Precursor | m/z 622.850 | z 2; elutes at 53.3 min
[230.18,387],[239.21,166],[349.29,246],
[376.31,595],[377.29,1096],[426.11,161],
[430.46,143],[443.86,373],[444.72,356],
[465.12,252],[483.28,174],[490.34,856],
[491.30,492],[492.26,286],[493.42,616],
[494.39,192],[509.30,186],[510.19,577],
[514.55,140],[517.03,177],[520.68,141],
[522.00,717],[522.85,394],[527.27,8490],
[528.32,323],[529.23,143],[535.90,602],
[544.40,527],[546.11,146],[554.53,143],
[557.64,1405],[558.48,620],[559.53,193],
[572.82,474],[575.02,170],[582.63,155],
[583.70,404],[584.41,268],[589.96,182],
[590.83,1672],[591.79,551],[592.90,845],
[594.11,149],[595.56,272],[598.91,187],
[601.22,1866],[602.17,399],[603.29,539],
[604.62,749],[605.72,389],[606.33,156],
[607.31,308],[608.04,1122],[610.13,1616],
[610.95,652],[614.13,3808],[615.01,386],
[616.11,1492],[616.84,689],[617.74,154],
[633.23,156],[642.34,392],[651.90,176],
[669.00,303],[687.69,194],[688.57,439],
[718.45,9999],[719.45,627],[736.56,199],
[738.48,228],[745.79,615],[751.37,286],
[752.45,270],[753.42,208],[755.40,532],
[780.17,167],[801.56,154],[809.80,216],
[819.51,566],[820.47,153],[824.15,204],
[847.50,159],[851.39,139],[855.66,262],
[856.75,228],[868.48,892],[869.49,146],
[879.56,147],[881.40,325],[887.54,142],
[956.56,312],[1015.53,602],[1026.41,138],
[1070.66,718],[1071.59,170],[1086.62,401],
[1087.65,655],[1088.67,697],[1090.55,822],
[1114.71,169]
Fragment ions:
527.27: y4
642.34: y5
755.40: y6
868.48: y7
377.29: b1
490.34: b2
718.45: b4
819.51: b5
956.56: b6
1070.66: b7
349.29: a1
614.13: parent-H2O^2
528.32: y4+i
719.45: b4+i
820.47: b5+i
869.49: y7+i
1071.59: b7+i
Proposed peptide: (+229.16)-FLIDTHNR
Match confidence: secure, 99%
Could also be: nothing close
Mods: a TMT 6/10/11-plex tag on the N-terminus
Formula: C53[13C]4H90N15[15N]O15
Calculated monoisotopic mass: 1243.6876 Da
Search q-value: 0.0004
Source protein: CD109 antigen (CD109, Q6YHK3)
Neutral mass: 1243.685 Da
Stretches of unproven order: none

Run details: Sample: Homo sapiens. Recorded for this sample: fraction: 17. The proteins had been digested by trypsin. Recorded with CID fragmentation (instrument: Orbitrap Fusion Lumos). Fragment m/z values are accurate only to about 0.5.